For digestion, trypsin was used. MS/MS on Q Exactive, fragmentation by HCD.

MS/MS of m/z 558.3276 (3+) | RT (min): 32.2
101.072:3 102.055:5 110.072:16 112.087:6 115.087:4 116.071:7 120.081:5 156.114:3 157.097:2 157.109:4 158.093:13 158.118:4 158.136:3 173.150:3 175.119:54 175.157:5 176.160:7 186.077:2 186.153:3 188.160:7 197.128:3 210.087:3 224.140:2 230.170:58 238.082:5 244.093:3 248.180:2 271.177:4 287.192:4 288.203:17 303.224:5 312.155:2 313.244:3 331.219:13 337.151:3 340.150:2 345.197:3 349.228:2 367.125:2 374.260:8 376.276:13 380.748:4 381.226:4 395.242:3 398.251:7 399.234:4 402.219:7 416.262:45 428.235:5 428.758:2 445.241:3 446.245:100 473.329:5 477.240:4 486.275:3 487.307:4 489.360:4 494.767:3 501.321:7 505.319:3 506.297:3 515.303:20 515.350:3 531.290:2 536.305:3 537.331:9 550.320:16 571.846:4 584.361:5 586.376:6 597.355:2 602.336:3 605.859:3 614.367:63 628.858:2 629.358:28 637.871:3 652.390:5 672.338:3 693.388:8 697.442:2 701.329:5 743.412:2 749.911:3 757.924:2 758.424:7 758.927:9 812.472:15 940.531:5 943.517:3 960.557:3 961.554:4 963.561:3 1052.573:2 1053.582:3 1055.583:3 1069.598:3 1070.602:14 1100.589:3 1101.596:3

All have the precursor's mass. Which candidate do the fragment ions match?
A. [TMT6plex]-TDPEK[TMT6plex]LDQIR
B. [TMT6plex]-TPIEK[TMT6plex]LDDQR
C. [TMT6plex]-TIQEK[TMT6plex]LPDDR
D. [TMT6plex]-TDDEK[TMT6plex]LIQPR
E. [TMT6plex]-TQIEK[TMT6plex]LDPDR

It's A: [TMT6plex]-TDPEK[TMT6plex]LDQIR. Matched b and y fragment ions: 13 for A, 2 for B, 4 for C, 4 for D and 4 for E.

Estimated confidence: 0.99
Assignments: y1 (175.12), y2 (288.20), y3 (416.26), y4 (531.29), y6 2+ (501.32), y8 2+ (614.37), b1 (331.22), b2 (446.25), b4 (672.34), b5 2+ (515.30), b6 2+ (571.85), b7 2+ (629.36), b8 2+ (693.39), y1-H2O (157.11), y1-NH3 (158.09), y2-NH3 (271.18), y3-H2O (398.25), y3-NH3 (399.23), y8-NH3 2+ (605.86), b2-H2O (428.24), b5-H2O 2+ (506.30), a1 (303.22), internal DQ (244.09), internal EK[TMT6plex] (487.31), internal PEK[TMT6plex] (584.36), internal K[TMT6plex]LD (586.38), internal PEK[TMT6plex]L (697.44), internal PEK[TMT6plex]LD (812.47), internal PEK[TMT6plex]LDQ (940.53), Q immonium (101.07), E immonium (102.06), R-NH3 immonium (112.09), whole tag (230.17)